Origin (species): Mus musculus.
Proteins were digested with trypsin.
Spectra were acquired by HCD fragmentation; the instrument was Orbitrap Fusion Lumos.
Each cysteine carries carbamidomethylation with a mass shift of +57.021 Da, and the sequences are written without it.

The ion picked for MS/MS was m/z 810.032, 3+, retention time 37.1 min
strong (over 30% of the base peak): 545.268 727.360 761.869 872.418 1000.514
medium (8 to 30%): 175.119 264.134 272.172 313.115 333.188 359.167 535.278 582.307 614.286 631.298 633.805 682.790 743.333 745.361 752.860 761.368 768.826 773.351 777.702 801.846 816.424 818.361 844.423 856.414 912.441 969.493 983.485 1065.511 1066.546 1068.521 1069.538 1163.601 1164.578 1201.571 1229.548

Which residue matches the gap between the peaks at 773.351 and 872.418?
It works out to 99.067, which fits valine (V) (residue mass 99.068).

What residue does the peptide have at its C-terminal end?
That is arginine (R).

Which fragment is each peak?
175.119 (y1), 264.134 (y5-H2O++), 333.188 (y3), 359.167 (b3), 535.278 (b10-H3PO4++), 545.268 (y5), 582.307 (y11-H3PO4++), 614.286 (y6-H3PO4), 631.298 (y11++), 743.333 (y7-H3PO4), 745.361 (a7), 773.351 (b7), 844.423 (a8), 856.414 (y8-H3PO4), 872.418 (b8), 969.493 (y9-H3PO4), 983.485 (b9-NH3), 1000.514 (b9), 1066.546 (y10-H3PO4), 1069.538 (b10-H3PO4), 1163.601 (y11-H3PO4)

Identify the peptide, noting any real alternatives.
RSDSQQAVKS[Phospho]PPLLES[Phospho]PDASR (confident, 99%)

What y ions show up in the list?
y1, y3, y5 and y11.

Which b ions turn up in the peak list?
b3, b7, b8 and b9.